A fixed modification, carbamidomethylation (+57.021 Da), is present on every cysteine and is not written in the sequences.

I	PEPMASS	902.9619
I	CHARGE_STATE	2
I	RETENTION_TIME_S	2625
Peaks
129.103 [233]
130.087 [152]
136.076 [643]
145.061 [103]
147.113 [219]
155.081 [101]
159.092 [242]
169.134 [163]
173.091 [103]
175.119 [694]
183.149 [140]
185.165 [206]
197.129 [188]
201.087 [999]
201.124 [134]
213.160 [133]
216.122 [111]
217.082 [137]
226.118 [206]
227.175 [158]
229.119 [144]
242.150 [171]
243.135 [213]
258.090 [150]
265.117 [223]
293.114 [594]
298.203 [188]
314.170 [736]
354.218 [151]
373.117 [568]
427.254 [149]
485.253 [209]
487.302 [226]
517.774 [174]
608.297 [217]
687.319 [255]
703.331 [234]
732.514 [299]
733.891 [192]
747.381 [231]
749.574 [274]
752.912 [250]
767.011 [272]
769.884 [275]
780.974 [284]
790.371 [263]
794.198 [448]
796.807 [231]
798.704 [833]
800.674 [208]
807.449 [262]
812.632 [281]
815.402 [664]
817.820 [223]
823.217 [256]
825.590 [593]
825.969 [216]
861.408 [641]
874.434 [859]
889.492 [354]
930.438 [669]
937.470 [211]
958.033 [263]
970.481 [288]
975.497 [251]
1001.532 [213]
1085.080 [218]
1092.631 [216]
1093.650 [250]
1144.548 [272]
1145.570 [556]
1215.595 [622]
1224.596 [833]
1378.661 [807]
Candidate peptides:
* AELLYATIDKSDFYR (very strong)
Molecular formula: C83H125N19O26
Stretches of unproven order: A1-E2, T7-I8, S11-D12, F13-Y14
Assigned peaks:
m/z 136.076: imm(Y)
m/z 173.091: a2
m/z 175.119: y1
m/z 201.087: b2
m/z 314.170: b3
m/z 427.254: b4
m/z 485.253: y3
m/z 608.297: y10++
m/z 687.319: y5
m/z 815.402: y6
m/z 930.438: y7
m/z 1144.548: y9
m/z 1215.595: y10
m/z 1378.661: y11

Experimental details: Proteins were cut into peptides with trypsin. Fragmentation by HCD; spectra measured on Q Exactive HF.